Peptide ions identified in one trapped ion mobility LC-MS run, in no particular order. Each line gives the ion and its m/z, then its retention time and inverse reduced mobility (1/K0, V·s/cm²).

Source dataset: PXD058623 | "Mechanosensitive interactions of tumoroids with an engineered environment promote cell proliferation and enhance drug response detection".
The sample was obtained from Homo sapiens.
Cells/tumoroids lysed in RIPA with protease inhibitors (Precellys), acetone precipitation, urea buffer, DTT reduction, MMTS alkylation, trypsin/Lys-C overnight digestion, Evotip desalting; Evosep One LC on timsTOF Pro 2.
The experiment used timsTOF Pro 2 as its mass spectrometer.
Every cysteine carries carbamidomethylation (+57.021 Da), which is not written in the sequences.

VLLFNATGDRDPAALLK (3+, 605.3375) RT 32.8 min; 1/K0 = 0.825
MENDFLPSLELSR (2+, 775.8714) RT 35.2 min; 1/K0 = 0.986
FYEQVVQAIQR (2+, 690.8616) RT 26.6 min; 1/K0 = 0.947
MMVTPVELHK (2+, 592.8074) RT 19.0 min; 1/K0 = 0.896
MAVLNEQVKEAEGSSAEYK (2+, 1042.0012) RT 18.7 min; 1/K0 = 1.175
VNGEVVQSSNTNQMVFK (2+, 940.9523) RT 20.1 min; 1/K0 = 1.090
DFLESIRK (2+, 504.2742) RT 21.5 min; 1/K0 = 0.821
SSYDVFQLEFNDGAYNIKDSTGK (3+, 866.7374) RT 33.4 min; 1/K0 = 0.957
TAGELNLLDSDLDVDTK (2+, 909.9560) RT 33.2 min; 1/K0 = 1.083
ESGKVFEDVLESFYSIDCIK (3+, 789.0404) RT 41.9 min; 1/K0 = 0.993
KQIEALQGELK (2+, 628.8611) RT 13.0 min; 1/K0 = 0.913
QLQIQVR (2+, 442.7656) RT 15.6 min; 1/K0 = 0.795
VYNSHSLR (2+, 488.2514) RT 4.8 min; 1/K0 = 0.824
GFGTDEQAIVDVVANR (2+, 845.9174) RT 33.4 min; 1/K0 = 1.042
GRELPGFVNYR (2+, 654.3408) RT 20.2 min; 1/K0 = 0.918
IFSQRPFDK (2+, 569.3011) RT 12.6 min; 1/K0 = 0.855
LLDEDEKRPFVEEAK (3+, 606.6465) RT 14.3 min; 1/K0 = 0.865
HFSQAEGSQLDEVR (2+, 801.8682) RT 10.6 min; 1/K0 = 0.993
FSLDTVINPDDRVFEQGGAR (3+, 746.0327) RT 32.8 min; 1/K0 = 0.937
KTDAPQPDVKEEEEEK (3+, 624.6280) RT 5.5 min; 1/K0 = 0.838